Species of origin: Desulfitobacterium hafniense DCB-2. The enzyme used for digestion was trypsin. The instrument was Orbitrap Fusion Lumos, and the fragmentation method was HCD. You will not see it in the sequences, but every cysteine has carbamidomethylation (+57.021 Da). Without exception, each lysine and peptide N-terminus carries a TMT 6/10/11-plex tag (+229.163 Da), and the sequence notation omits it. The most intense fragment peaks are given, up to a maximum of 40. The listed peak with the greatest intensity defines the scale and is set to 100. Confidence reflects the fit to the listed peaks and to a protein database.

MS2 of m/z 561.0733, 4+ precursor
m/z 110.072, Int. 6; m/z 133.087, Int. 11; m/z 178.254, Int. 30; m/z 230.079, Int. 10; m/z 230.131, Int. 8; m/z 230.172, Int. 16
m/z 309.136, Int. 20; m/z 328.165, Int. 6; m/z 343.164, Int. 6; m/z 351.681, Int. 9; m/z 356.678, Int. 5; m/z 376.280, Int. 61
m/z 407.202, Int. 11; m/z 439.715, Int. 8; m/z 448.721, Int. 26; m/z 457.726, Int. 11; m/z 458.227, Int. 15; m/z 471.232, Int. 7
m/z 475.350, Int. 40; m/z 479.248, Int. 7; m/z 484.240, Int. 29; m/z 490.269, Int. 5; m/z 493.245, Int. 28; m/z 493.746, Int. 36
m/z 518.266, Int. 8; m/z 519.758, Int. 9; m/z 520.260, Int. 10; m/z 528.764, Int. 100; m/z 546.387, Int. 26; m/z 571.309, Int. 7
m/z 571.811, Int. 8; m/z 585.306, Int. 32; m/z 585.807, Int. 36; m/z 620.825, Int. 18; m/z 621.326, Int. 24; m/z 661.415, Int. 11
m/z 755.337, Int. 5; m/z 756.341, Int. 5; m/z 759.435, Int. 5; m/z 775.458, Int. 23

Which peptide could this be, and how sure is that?
CGAHGTTAALALLNDAVK
Conf.: almost certain

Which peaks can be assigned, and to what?
376.280 y1
475.350 y2
546.387 y3
661.415 y4
775.458 y5
518.266 b3
328.165 b4^2
356.678 b5^2
407.202 b6^2
457.726 b7^2
493.245 b8^2
528.764 b9^2
585.306 b10^2
620.825 b11^2
448.721 b7-18^2
484.240 b8-18^2
519.758 b9-18^2
490.269 a3
230.079 internal ND
343.164 internal LND
110.072 immonium H
230.172 cleaved tag
520.260 b9-18^2+i
585.807 b10^2+i
621.326 b11^2+i

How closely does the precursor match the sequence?
m/z calculated: 561.0661. Resulting error: +12.8 ppm.

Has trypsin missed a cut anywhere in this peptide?
None present.

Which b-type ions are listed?
b3, b4, b5, b6, b7, b8, b9, b10 and b11.